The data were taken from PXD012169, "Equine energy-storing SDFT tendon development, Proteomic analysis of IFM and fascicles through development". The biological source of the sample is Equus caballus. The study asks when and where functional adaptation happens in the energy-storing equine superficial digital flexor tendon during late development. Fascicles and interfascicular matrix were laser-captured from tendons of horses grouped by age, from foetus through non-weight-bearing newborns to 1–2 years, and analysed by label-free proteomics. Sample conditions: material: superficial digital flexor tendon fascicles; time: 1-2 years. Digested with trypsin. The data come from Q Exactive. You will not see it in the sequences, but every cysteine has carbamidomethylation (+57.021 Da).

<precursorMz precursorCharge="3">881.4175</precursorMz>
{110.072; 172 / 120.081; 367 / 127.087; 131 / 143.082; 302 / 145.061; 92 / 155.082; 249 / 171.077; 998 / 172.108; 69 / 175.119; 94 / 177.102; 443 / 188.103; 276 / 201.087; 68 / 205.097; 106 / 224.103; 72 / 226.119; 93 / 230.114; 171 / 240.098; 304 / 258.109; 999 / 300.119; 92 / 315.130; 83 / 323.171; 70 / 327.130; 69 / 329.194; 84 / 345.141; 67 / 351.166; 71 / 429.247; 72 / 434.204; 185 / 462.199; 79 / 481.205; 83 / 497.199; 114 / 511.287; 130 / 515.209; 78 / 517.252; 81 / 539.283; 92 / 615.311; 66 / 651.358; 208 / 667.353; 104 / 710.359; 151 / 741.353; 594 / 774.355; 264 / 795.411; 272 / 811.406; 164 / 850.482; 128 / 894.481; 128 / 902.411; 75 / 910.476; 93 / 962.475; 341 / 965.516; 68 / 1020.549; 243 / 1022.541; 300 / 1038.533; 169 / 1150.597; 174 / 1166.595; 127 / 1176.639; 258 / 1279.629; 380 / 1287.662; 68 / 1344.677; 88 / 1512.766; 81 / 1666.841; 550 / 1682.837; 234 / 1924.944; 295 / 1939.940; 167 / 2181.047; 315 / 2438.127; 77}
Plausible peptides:
- GFP(+15.99)GSP(+15.99)GSP(+15.99)GSPGPAGHQGAVGSPGPAGPR | 45%
- GFP(+15.99)GSP(+15.99)GSPGSP(+15.99)GPAGHQGAVGSPGPAGPR | 25%
Peak assignments (first sequence): 258.11 int(P(+15.99)GS), 1666.84 y19, 177.10 a2, 120.08 imm(F), 962.48 y22++, 2181.05 y25, 240.10 int(P(+15.99)GS-H2O), 1022.54 y12, 795.41 y9, 651.36 y7, 434.20 a5, 1150.60 y13, 110.07 imm(H), 894.48 y10, 205.10 b2, 175.12 y1, 226.12 int(GPA), 1344.68 y15, 329.19 y3, 315.13 int(GSP(+15.99)G), 517.25 int(PGPAGH), 1512.77 y17, 462.20 b5, 515.21 int(P(+15.99)GSP(+15.99)GS), 2438.13 y28, 323.17 int(PGPA), 1287.66 y14, 965.52 y11, 345.14 int(SP(+15.99)GS)